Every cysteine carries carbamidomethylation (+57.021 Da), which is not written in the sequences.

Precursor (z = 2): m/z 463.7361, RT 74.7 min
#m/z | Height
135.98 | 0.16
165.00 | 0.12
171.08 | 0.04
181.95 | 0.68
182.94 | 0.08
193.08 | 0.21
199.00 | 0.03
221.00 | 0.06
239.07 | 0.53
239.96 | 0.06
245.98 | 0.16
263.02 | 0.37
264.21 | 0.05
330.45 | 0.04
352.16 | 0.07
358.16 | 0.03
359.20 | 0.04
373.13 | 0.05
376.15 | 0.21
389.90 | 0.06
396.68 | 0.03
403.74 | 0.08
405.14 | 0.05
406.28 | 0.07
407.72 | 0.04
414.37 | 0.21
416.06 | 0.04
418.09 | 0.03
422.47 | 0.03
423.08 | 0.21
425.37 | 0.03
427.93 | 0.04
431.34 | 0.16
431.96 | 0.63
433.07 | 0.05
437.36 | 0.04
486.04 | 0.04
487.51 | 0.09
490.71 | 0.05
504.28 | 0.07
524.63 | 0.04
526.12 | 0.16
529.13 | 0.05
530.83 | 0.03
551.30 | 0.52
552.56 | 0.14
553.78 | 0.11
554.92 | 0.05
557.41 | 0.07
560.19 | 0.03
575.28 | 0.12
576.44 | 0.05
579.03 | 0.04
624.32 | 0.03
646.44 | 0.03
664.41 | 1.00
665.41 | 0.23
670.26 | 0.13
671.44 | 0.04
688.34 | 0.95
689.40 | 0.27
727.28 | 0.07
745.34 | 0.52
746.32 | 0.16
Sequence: DM[Oxidation]LKALGY (prob. 99%)
Modifications: oxidation on M2
Molecular formula: C41H67N9O13S
Monoisotopic mass: 925.4579 Da
Precursor error: -0.3 ppm
Explained intensity: 67%
Backbone bonds with an ion: 6 of 7
Organism: Schizosaccharomyces pombe
Neutral mass: 925.458 Da
Stretches of unproven order: D1-M2
Assigned peaks: 135.98 (Y immonium); 165.00 (y1-NH3); 181.95 (y1); 239.07 (y2); 245.98 (b2-NH3); 263.02 (b2); 352.16 (y3); 358.16 (b3-H2O); 376.15 (b3); 405.14 (y4-H2O); 423.08 (y4); 504.28 (b4); 551.30 (y5); 575.28 (b5); 576.44 (b5 M+1); 664.41 (y6); 665.41 (y6 M+1); 670.26 (b6-H2O); 688.34 (b6); 689.40 (b6 M+1); 727.28 (b7-H2O); 745.34 (b7); 746.32 (b7 M+1)

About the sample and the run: Derived from Schizosaccharomyces pombe OY26. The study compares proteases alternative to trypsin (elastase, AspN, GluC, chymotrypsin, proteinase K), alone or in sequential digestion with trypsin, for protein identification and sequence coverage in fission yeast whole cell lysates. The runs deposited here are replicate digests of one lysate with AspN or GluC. Conditions of this sample: strain: oy26; material: whole cell lysate; extract: in-gel digest with AspN. For digestion, Asp-N was used. Mass spectrometer LTQ Orbitrap Elite, fragmentation CID. Low-resolution MS/MS; allow 0.5 m/z on fragment masses.